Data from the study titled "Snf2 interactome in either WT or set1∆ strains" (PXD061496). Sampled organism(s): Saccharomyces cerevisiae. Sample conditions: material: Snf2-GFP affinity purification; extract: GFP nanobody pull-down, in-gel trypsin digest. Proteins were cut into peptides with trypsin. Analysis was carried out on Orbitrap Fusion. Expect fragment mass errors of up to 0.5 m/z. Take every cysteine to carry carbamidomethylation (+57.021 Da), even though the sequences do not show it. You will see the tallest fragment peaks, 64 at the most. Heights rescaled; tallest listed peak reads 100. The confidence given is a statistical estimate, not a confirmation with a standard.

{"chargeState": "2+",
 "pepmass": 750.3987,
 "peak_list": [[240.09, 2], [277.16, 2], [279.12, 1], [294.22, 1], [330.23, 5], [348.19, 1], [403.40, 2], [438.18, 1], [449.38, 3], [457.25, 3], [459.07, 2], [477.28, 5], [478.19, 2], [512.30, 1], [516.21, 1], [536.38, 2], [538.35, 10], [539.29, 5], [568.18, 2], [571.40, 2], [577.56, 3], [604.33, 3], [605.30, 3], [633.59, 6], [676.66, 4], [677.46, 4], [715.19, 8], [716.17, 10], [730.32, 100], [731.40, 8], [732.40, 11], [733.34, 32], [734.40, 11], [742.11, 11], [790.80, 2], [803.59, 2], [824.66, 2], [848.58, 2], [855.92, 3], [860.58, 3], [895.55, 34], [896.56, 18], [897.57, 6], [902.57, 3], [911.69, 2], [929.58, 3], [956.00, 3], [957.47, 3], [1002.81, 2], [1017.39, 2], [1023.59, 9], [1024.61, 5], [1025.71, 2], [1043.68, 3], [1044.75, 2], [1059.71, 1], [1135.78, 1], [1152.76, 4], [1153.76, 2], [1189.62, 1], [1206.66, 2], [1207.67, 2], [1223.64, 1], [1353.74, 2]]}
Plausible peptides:
1. FSLEKPNLNYFK - very high, 99%
Modified residues: none; Formula: C72H106N16O19; Calculated mass: 1498.7820 Da; Share of listed intensity explained: 29%; Bond coverage: 8 of 11; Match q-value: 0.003; Protein match: SWI/SNF chromatin-remodeling complex subunit SWI1 (SWI1, P09547); Position in protein: 1047-1058; Protein's organism: Saccharomyces cerevisiae; Measured neutral mass: 1498.783 Da; Peptide ends: one end was not made by the enzyme; Order not shown by the fragments: F1-S2, P6-L8
Peak labels:
895.55: y(7)
896.56: y(7) isotope
1023.59: y(8)
633.59: y(10)²⁺
1024.61: y(8) isotope
477.28: b(4)
330.23: b(3)-H2O
1152.76: y(9)
1043.68: b(9)
457.25: y(3)
929.58: b(8)
449.38: a(4)
911.69: b(8)-H2O
571.40: y(4)
1044.75: b(9) isotope
1206.66: b(10)
478.19: b(4) isotope
1353.74: b(11)
1153.76: y(9) isotope
1207.67: b(10) isotope
1189.62: b(10)-NH3
294.22: y(2)